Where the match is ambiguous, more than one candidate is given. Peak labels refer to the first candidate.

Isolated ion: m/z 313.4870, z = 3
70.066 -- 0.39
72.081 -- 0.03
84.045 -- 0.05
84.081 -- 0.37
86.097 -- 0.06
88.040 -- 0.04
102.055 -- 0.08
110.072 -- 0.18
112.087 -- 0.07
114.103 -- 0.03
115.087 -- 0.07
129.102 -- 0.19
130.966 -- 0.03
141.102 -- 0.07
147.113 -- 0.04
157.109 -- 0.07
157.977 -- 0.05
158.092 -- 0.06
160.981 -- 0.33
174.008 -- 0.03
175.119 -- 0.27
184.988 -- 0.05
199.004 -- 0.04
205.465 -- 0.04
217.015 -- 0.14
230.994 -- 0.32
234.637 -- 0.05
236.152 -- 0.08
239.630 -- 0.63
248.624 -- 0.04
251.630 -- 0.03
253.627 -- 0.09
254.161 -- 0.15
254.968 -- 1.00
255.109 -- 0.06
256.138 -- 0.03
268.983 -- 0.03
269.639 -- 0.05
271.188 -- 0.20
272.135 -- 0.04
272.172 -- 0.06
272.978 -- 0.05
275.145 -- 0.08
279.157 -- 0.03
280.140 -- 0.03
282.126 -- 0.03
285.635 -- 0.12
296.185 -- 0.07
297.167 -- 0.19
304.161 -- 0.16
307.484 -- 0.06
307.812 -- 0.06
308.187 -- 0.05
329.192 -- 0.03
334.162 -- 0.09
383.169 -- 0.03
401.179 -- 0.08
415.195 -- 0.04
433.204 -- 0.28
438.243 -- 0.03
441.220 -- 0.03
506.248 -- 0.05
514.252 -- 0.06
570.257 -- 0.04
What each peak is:
175.119 → y1 +R
304.161 → y2 +E
433.204 → y3 +E
570.257 → y4 +H
285.635 → y4++
334.162 → y5++ +P
275.145 → y6+++ +R
272.135 → b2 +DR
506.248 → b4 +PH
253.627 → b4++
157.109 → y1-H2O
158.092 → y1-NH3
415.195 → y3-H2O
255.109 → b2-NH3
88.040 → a1
307.484 → p-H2O+++
307.812 → p-NH3+++
70.066 → imm(P)
84.045 → imm(E-H2O)
102.055 → imm(E)
110.072 → imm(H)
112.087 → imm(R-NH3)
Best match: DRPHEER [high, 99%]
PTMs: none; Formula: C37H59N15O14; Monoisotopic mass: 937.4366 Da; Precursor error: +2.7 ppm; Share of listed intensity explained: 33%; Cleavages seen: 6 of 6; From protein: Core-binding factor subunit beta (CBFB, Q13951); Position in protein: 34-40; Precursor neutral mass: 937.439 Da; Residues whose order the peaks leave open: none

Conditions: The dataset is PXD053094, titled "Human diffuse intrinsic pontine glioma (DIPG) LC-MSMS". Sample organism: Homo sapiens. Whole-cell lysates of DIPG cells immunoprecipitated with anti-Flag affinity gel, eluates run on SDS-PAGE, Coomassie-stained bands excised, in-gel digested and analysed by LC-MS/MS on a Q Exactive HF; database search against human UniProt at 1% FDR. The sample: material: anti-Flag immunoprecipitate from whole-cell lysate; extract: Flag affinity pull-down, SDS-PAGE gel bands. Peptides were produced with trypsin as the protease. How were the spectra acquired? On Q Exactive HF, using HCD.